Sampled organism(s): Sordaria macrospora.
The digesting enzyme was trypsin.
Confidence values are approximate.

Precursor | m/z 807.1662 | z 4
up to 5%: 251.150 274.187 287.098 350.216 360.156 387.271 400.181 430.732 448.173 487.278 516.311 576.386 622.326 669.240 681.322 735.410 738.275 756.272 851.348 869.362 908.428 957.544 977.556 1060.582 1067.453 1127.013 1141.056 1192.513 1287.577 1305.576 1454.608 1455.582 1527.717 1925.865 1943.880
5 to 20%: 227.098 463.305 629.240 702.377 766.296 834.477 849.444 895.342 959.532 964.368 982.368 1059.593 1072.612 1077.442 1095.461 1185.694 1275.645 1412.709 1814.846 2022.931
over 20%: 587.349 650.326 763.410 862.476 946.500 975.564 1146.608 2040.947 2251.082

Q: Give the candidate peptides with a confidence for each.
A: {"DGNIIHIVIPLPEGTEDHESLPFDAELVR": 0.99}

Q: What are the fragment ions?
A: y18+ (2040.947), y8+ (946.500), b9+ (975.564), b8+ (862.476), b7+ (763.410), y5+ (587.349), y10+ (1146.608), b6+ (650.326), y20+ (2251.082), y6+ (702.377), b11+ (1185.694), y7+ (849.444), y18-H2O+ (2022.931), y16+ (1814.846), b10+ (1072.612), y11+ (1275.645), a8+ (834.477), y12+ (1412.709), internal PEGTED (629.240), y9+ (1059.593), internal IHIV (463.305), y3+ (387.271), y4+ (516.311), a7+ (735.410), y17+ (1943.880), b3+ (287.098), internal PFD (360.156), y17-H2O+ (1925.865), internal HIV (350.216), b4+ (400.181), y2+ (274.187), internal IH (251.150), b9-H2O+ (957.544), a6+ (622.326)

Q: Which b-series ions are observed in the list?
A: b3, b4, b6, b7, b8, b9, b10 and b11.

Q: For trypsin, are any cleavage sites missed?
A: There are none.